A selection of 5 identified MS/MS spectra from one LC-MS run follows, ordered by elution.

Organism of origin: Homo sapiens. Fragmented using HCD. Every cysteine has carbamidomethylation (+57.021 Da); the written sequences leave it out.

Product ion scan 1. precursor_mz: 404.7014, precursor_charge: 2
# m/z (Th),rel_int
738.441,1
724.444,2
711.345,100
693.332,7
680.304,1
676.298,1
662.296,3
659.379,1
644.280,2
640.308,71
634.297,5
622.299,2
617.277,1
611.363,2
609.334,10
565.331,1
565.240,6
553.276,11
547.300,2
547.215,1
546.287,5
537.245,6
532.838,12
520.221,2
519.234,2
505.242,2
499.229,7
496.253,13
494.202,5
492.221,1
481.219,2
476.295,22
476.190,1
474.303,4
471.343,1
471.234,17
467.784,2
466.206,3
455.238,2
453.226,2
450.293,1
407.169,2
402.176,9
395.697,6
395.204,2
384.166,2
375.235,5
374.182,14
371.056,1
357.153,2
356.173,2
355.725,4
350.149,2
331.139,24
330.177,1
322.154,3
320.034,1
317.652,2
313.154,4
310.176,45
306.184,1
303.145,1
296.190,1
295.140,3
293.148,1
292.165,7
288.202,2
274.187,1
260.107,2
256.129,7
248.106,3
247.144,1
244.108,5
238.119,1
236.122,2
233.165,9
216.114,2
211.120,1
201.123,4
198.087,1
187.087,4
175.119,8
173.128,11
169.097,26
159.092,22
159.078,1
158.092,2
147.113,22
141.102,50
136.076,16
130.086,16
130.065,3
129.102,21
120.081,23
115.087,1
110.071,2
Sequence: PASGWYK (prob. 0.99)
Elemental formula: C39H53N9O10
Precursor error: -4.1 ppm
Bond coverage: 6 of 6
Source protein: Protein kinase C alpha type (PRKCA, P17252)
Fragment matches: 129.10 (y1-H2O+), 130.09 (y1-NH3+), 136.08 (imm. Y), 141.10 (a2+), 147.11 (y1+), 159.08 (internal AS), 159.09 (imm. W), 169.10 (b2+), 216.11 (internal GW-CO), 238.12 (b3-H2O+), 244.11 (internal GW), 256.13 (b3+), 292.17 (y2-H2O+), 293.15 (y2-NH3+), 295.14 (b4-H2O+), 310.18 (y2+), 313.15 (b4+), 322.15 (internal WY-CO), 331.14 (internal SGW), 350.15 (internal WY), 356.17 (y6++), 395.70 (prec-H2O++), 402.18 (internal ASGW), 407.17 (internal GWY), 471.23 (a5+), 481.22 (b5-H2O+), 494.20 (internal SGWY), 496.25 (y3+), 499.23 (b5+), 553.28 (y4+), 622.30 (y5-H2O+), 634.30 (a6+), 640.31 (y5+), 644.28 (b6-H2O+), 662.30 (b6+), 693.33 (y6-H2O+), 711.35 (y6+)

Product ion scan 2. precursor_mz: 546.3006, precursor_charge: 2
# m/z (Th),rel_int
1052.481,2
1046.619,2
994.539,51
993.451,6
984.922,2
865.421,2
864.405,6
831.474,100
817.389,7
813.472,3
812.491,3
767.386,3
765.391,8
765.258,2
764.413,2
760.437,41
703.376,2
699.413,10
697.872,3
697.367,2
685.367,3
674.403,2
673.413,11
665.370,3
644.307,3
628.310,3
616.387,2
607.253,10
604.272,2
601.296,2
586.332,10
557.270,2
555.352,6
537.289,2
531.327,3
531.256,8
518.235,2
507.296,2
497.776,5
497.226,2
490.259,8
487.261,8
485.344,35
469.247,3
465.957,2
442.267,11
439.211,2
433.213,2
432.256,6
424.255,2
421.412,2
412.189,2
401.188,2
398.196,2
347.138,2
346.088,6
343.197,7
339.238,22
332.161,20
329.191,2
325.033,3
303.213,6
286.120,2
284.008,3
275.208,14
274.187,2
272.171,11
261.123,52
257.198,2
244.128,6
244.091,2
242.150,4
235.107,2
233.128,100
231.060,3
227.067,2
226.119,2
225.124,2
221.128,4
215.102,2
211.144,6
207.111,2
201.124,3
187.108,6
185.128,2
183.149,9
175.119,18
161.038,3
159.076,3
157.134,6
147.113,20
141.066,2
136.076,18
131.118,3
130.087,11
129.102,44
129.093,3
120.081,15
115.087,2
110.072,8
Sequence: PYASGMPIKK (prob. 0.99)
Elemental formula: C50H82N12O13S
Precursor error: +2.0 ppm
Bond coverage: 8 of 9
Fragment matches: 129.10 (y1-H2O+), 130.09 (y1-NH3+), 136.08 (imm. Y), 141.07 (internal AS-H2O), 147.11 (y1+), 159.08 (internal AS), 183.15 (internal PI-CO), 207.11 (internal YA-CO), 211.14 (internal PI), 233.13 (a2+), 235.11 (internal YA), 257.20 (y2-H2O+), 261.12 (b2+), 275.21 (y2+), 286.12 (internal GMP), 332.16 (b3+), 339.24 (internal PIK), 347.14 (internal ASGM), 485.34 (y4+), 497.78 (y9++), 537.29 (prec-H2O++), 607.25 (b6+), 616.39 (y5+), 673.41 (y6+), 760.44 (y7+), 813.47 (y8-H2O+), 817.39 (b8+), 831.47 (y8+), 994.54 (y9+)

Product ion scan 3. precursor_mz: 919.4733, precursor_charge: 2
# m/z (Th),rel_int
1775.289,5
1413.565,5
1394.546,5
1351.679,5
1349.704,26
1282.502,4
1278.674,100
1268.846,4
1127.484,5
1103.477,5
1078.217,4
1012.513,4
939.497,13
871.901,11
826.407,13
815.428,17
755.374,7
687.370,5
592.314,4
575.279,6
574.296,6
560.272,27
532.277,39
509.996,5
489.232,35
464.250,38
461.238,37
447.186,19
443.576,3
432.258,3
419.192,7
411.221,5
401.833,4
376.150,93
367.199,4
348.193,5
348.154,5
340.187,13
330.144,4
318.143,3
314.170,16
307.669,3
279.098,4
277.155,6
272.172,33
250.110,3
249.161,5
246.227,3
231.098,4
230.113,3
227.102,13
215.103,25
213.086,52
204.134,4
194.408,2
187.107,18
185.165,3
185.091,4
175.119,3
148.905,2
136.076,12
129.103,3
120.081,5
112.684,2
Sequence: PDYIAPEIIAYQPYGK (prob. 0.99)
Elemental formula: C88H128N18O25
Precursor error: +1.2 ppm
Bond coverage: 11 of 15
Fragment matches: 129.10 (y1-H2O+), 136.08 (imm. Y), 185.09 (a2+), 187.11 (y2-NH3+), 204.13 (y2+), 213.09 (b2+), 227.10 (internal PE), 249.16 (internal YI-CO), 277.16 (internal YI), 279.10 (internal DY), 318.14 (internal PYG), 340.19 (internal PEI), 348.15 (a3+), 348.19 (internal YIA), 367.20 (y3+), 376.15 (b3+), 411.22 (internal IAPE), 461.24 (a4+), 464.25 (y4+), 489.23 (b4+), 532.28 (a5+), 560.27 (b5+), 575.28 (y5-NH3+), 592.31 (y5+), 687.37 (internal PEIIAY), 755.37 (y6+), 826.41 (y7+), 939.50 (y8+), 1278.67 (y11+), 1349.70 (y12+)

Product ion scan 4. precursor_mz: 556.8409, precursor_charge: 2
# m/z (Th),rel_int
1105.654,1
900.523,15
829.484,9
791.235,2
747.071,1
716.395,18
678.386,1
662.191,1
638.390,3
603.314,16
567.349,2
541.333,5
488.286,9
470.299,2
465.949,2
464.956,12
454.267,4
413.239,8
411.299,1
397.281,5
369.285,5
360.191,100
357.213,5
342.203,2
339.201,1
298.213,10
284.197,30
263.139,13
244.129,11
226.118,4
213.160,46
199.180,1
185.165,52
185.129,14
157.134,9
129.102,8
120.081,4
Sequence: VLALLDKPPF (prob. 0.99)
Elemental formula: C55H89N11O13
Precursor error: +2.8 ppm
Bond coverage: 7 of 9
Source protein: Protein kinase C alpha type (PRKCA, P17252)
Fragment matches: 120.08 (imm. F), 157.13 (internal LA-CO), 185.13 (internal LA), 185.17 (a2+), 213.16 (b2+), 244.13 (internal DK), 263.14 (y2+), 284.20 (b3+), 298.21 (internal LAL), 342.20 (internal LLD), 357.21 (internal LDK), 360.19 (y3+), 369.29 (a4+), 397.28 (b4+), 411.30 (internal LALL), 413.24 (internal ALLD), 454.27 (internal LDKP), 470.30 (internal LLDK), 488.29 (y4+), 603.31 (y5+), 716.40 (y6+), 829.48 (y7+), 900.52 (y8+)

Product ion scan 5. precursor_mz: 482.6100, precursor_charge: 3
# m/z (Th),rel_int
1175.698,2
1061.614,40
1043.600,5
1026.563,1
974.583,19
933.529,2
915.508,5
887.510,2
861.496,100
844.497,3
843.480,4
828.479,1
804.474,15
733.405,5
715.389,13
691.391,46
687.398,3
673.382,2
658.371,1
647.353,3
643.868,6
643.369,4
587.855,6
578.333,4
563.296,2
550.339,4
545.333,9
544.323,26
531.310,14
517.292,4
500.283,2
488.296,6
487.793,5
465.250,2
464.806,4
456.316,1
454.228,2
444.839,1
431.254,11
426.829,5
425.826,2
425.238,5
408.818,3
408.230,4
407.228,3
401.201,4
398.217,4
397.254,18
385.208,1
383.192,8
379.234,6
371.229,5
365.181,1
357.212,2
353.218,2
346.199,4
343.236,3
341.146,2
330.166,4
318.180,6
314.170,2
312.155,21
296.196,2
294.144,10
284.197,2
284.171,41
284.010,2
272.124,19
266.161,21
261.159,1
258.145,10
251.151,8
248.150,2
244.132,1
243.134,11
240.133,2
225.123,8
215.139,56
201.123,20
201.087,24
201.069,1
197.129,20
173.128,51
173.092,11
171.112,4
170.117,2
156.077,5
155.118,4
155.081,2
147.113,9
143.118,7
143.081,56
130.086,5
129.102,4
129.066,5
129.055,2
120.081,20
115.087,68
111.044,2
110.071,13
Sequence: AAEISIGLFFLHK (prob. 0.99)
Elemental formula: C70H108N16O17
Precursor error: +0.2 ppm
Bond coverage: 11 of 12
Source protein: Protein kinase C alpha type (PRKCA, P17252)
Fragment matches: 110.07 (imm. H), 115.09 (a2+), 120.08 (imm. F), 129.10 (y1-H2O+), 130.09 (y1-NH3+), 143.08 (b2+), 143.12 (internal IG-CO), 147.11 (y1+), 171.11 (internal IG), 173.09 (internal AE-CO), 173.13 (internal IS-CO), 201.09 (internal AE), 201.12 (internal IS), 215.14 (internal EI-CO), 225.12 (internal EI-H2O), 240.13 (internal SIG-H2O), 243.13 (internal EI), 244.13 (a3+), 251.15 (internal LH), 258.15 (internal SIG), 261.16 (internal LF), 266.16 (y2-H2O+), 272.12 (b3+), 284.17 (y2+), 284.20 (internal IGL), 312.16 (internal EIS-H2O), 314.17 (internal AEI), 318.18 (internal GLF), 330.17 (internal EIS), 346.20 (y5++), 357.21 (a4+), 371.23 (internal ISIG), 385.21 (b4+), 397.25 (y3+), 398.22 (internal FLH), 401.20 (internal AEIS), 408.23 (internal LFF), 431.25 (y7++), 454.23 (b5-H2O+), 465.25 (internal GLFF), 487.79 (y8++), 488.30 (y8++ isotope), 531.31 (y9++), 544.32 (y4+), 587.86 (y10++), 643.37 (y11-H2O++), 643.87 (y11-H2O++ isotope), 691.39 (y5+), 804.47 (y6+), 861.50 (y7+), 974.58 (y8+), 1043.60 (y9-H2O+), 1061.61 (y9+)